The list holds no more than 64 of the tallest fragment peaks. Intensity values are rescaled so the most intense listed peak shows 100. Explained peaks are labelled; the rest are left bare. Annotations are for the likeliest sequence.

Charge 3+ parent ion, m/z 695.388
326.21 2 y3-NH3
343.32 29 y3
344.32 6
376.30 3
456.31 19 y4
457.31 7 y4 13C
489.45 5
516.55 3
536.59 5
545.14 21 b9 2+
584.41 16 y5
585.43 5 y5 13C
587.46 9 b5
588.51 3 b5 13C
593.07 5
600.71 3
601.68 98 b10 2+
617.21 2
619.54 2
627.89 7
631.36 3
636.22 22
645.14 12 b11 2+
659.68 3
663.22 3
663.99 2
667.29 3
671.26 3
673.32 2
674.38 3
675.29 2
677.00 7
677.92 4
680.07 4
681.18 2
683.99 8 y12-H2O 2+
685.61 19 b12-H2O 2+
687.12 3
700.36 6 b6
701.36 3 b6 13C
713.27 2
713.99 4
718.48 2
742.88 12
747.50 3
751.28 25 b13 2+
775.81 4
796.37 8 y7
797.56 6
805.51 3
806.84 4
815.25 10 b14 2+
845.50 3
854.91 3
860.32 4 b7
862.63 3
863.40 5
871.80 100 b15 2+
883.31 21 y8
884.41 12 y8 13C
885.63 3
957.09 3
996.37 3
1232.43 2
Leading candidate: (+229.16)-GSAAALC(+57.02)NNLSVLQLPAR
Reliability: 99%
Formula: C86[13C]4H155N26[15N]O27S
Calculated monoisotopic mass: 2083.1411 Da
Matched intensity: 72%
Backbone bonds with an ion: 9 of 17
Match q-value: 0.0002
Protein: WD repeat-containing protein 54 (WDR54, Q9H977)
Location: 12-29
Protein's organism: Homo sapiens
Neutral mass: 2083.142 Da
Order taken from the database: G1-A5, V12-L13, P16-R18

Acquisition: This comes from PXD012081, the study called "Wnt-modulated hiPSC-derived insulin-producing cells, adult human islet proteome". Sample organism: Homo sapiens. Sample conditions: run type: fraction series; material: hiPSC-derived pancreatic endocrine cells and adult pancreatic islets (mixed in TMT pool); extract: basic pH reversed-phase peptide fraction. The enzyme used for digestion was trypsin. Fragmentation was carried out by CID, with Orbitrap Fusion as the instrument. Expect fragment mass errors of up to 0.5 m/z.